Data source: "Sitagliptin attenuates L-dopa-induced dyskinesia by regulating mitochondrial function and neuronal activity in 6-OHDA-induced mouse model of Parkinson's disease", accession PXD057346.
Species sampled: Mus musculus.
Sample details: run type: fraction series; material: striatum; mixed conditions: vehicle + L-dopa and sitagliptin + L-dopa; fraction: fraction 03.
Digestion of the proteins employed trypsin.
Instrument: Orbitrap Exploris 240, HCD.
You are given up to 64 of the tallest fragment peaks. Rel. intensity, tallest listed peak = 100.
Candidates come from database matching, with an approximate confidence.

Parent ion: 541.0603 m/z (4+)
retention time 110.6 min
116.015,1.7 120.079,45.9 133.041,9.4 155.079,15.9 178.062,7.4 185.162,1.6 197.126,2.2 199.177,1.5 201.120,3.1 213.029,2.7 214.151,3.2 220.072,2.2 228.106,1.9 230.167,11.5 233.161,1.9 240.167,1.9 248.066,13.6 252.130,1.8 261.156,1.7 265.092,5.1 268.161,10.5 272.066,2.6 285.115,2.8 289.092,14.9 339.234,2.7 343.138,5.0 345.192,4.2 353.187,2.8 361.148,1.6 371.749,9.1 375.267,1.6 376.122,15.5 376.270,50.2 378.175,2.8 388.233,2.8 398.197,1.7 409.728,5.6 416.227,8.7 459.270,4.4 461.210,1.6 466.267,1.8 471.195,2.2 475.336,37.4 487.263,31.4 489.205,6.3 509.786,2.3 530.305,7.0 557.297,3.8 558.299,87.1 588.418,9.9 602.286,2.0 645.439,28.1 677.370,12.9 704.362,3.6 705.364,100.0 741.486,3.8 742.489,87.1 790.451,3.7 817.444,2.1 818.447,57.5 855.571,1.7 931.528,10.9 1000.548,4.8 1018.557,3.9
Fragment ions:
imm(F): 120.079
imm(C(cam)): 133.041
internal PG: 155.079
internal LS: 201.120
internal SC[+57.0215]-CO: 220.072
cleaved tag: 230.167
internal FL-CO: 233.161
internal SC[+57.0215]: 248.066
internal FL: 261.156
internal IPG: 268.161
internal C[+57.0215]Q: 289.092
internal LSC[+57.0215]-H2O: 343.138
b1: 345.192
internal LSC[+57.0215]: 361.148
y5^2+: 371.749
internal SC[+57.0215]Q: 376.122
y1: 376.270
a2: 388.233
b2: 416.227
a3: 459.270
y2: 475.336
b3: 487.263
internal LSC[+57.0215]Q: 489.205
a4: 530.305
b4: 558.299
y3: 588.418
y4: 645.439
a5: 677.370
b5: 705.364
y5: 742.489
a6: 790.451
b6: 818.447
y6: 855.571
b7: 931.528
b8-H2O: 1000.548
b8: 1018.557
Leading candidate: [+229.1629]-DAAAFLLSC[+57.0215]QIPGLVK[+229.1629] (0.99)
Chemical formula: C93[13C]8H167N21[15N]2O26S
Precursor mass error: -12.1 ppm
Intensity explained: 90%
Protein match: Clustered mitochondria protein homolog (Cluh, Q5SW19)